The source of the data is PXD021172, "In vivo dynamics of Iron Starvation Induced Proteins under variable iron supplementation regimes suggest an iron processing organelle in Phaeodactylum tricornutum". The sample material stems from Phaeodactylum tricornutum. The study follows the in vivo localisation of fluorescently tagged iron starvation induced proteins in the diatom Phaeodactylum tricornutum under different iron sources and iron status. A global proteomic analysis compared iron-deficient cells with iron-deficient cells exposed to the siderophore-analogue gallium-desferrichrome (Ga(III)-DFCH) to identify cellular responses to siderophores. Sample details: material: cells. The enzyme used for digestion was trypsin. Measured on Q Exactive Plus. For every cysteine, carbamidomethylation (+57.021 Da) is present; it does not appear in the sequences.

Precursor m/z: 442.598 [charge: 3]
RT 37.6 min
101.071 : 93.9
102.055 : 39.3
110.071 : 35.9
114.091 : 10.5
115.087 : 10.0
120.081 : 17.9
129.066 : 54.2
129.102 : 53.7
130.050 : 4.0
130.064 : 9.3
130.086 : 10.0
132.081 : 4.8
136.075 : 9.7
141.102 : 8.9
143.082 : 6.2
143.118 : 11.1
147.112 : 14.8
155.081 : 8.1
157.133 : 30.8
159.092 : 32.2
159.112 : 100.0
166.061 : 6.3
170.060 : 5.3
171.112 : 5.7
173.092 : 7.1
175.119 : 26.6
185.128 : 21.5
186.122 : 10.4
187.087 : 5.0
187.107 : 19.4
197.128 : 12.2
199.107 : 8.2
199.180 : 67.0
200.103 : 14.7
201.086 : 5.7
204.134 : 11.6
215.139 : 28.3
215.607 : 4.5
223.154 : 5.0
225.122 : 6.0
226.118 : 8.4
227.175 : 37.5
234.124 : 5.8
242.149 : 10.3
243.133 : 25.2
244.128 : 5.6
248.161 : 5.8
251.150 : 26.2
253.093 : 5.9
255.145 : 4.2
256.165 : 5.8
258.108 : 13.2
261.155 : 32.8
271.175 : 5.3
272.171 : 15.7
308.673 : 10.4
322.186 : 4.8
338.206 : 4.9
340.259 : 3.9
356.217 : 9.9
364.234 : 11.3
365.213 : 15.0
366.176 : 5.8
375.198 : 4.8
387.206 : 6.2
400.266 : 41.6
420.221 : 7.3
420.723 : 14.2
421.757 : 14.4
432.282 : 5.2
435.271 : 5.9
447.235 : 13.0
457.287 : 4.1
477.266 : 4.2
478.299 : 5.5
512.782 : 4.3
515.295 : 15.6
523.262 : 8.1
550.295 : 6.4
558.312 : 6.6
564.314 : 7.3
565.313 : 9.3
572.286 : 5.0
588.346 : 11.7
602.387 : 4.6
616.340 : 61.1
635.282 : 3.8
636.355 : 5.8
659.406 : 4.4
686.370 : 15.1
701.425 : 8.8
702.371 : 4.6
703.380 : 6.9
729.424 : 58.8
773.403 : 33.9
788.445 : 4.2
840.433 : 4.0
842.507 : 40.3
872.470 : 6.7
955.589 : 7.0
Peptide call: GAELIIITDKPR
Probability correct: 99%
Bonds covered: 10 of 11
Protein match: Glutamine--fructose-6-phosphate aminotransferase [isomerizing] (GFA1, B7G6T5)
Observed mass: 1324.772 Da
Fragment matches: {"101.071": "a2", "102.055": "Imm-E", "129.066": "b2", "175.119": "y1", "255.145": "y2-NH3", "258.108": "b3", "272.171": "y2", "308.673": "y5++", "338.206": "internal ELI-H2O", "340.259": "internal LII", "356.217": "internal ELI", "365.213": "y6++", "400.266": "y3", "421.757": "y7++", "478.299": "y8++", "515.295": "y4", "616.340": "y5", "729.424": "y6", "842.507": "y7", "955.589": "y8"}
Further peaks fit a co-eluting peptide: AAIAGAVSGAFHVR (3+), giving b2 143.082, b3 256.165, y4 558.312, y6 686.370, y7 773.403, y8 872.470